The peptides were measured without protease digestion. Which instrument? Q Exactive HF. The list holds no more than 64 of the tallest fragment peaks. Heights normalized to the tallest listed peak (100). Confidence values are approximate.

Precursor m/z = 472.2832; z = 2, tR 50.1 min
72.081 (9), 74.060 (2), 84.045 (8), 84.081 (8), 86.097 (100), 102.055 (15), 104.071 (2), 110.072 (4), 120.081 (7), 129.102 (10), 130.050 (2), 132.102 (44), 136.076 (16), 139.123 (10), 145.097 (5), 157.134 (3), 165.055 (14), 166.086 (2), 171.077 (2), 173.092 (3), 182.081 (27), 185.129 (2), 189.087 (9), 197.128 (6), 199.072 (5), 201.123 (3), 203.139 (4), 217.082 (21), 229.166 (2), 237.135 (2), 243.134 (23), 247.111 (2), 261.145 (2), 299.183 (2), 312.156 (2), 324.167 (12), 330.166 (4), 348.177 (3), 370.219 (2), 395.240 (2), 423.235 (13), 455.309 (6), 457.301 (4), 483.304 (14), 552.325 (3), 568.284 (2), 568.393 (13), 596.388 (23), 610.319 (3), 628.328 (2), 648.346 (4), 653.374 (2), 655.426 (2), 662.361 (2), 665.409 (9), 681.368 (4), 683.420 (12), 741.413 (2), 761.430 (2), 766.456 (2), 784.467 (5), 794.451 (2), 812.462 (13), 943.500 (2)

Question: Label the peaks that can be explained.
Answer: 132.102: y1 +L, 261.145: y2 +E, 348.177: y3 +S, 299.183: b3 +AAR, 370.219: b4 +A, 483.304: b5 +I, 596.388: b6 +I, 683.420: b7 +S, 812.462: b8 +E, 243.134: y2-H2O, 330.166: y3-H2O, 665.409: b7-H2O, 794.451: b8-H2O, 455.309: a5, 568.393: a6, 655.426: a7, 784.467: a8, 157.134: int(AI-CO), 185.129: int(AI), 189.087: int(SE-CO), 199.072: int(SE-H2O), 201.123: int(IS), 217.082: int(SE), 84.045: immonium E-H2O, 86.097: immonium L/I, 102.055: immonium E

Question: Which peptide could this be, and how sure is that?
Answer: AARAIISEL, confident

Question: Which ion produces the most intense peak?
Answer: The peak at m/z 86.097 belongs to immonium L/I, i.e. the immonium ion of leucine or isoleucine.